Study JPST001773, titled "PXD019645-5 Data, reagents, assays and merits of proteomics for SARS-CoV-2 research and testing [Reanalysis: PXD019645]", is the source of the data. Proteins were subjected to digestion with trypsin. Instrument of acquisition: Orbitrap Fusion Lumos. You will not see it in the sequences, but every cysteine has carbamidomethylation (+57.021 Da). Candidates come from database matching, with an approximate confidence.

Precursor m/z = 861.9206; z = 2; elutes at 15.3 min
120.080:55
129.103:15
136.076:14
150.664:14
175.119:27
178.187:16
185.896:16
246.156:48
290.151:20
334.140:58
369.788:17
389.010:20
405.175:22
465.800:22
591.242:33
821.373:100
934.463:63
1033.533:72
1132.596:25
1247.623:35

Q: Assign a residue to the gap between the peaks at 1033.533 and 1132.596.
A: The match is valine (V): gap 99.063, residue mass 99.068.

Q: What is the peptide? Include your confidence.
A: DAFAADVVLPESFDAR
Confidence: 99%
Lower-ranked matches: none found

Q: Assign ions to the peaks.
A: y1 175.119 | y2 246.156 | y7 821.373 | y8 934.463 | y9 1033.533 | y10 1132.596 | y11 1247.623 | b3 334.140 | b4 405.175 | b6 591.242 | int. AFA 290.151 | immonium F 120.080